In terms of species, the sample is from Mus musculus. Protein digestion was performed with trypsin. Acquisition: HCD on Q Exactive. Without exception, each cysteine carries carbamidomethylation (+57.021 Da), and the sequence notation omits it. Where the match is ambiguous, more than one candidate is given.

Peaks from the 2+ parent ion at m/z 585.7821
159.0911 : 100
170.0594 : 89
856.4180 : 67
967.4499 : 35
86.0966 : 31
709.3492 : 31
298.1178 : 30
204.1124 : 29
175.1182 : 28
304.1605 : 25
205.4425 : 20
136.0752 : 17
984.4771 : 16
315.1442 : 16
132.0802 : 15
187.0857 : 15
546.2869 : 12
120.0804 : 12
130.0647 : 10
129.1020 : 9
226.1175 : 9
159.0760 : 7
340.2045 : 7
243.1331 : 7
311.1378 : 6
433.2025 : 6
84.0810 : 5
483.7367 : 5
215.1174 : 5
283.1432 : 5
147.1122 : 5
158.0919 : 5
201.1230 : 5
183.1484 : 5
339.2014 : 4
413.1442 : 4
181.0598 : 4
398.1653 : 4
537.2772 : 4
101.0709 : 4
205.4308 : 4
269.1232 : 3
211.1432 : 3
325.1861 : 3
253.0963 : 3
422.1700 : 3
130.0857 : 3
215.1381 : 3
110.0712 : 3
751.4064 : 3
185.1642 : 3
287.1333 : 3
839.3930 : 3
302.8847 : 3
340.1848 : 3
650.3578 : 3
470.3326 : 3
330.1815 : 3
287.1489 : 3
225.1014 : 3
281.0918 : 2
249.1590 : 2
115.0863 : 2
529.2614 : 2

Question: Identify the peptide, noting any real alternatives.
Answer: WQFYLEER
P(correct): 99%

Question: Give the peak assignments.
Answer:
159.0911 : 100 W immonium
170.0594 : 89 ?
856.4180 : 67 y6
967.4499 : 35 y7-NH3
86.0966 : 31 L/I immonium
709.3492 : 31 y5
298.1178 : 30 b2-NH3
204.1124 : 29 ?
175.1182 : 28 y1
304.1605 : 25 y2
205.4425 : 20 ?
136.0752 : 17 Y immonium
984.4771 : 16 y7
315.1442 : 16 b2
132.0802 : 15 ?
187.0857 : 15 ?
546.2869 : 12 y4
120.0804 : 12 F immonium
130.0647 : 10 ?
129.1020 : 9 ?
226.1175 : 9 ?
159.0760 : 7 ?
340.2045 : 7 ?
243.1331 : 7 int. LE
311.1378 : 6 int. FY
433.2025 : 6 y3
84.0810 : 5 ?
483.7367 : 5 y7-H2O++
215.1174 : 5 ?
283.1432 : 5 int. FY-CO
147.1122 : 5 ?
158.0919 : 5 y1-NH3
201.1230 : 5 ?
183.1484 : 5 ?
339.2014 : 4 ?
413.1442 : 4 ?
181.0598 : 4 ?
398.1653 : 4 ?
537.2772 : 4 ?
101.0709 : 4 Q immonium
205.4308 : 4 ?
269.1232 : 3 ?
211.1432 : 3 ?
325.1861 : 3 ?
253.0963 : 3 ?
422.1700 : 3 ?
130.0857 : 3 ?
215.1381 : 3 int. LE-CO
110.0712 : 3 ?
751.4064 : 3 ?
185.1642 : 3 ?
287.1333 : 3 y2-NH3
839.3930 : 3 y6-NH3
302.8847 : 3 ?
340.1848 : 3 ?
650.3578 : 3 ?
470.3326 : 3 ?
330.1815 : 3 ?
287.1489 : 3 a2
225.1014 : 3 ?
281.0918 : 2 ?
249.1590 : 2 ?
115.0863 : 2 ?
529.2614 : 2 y4-NH3

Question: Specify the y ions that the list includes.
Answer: y1, y2, y3, y4, y5, y6 and y7.

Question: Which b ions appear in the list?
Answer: b2.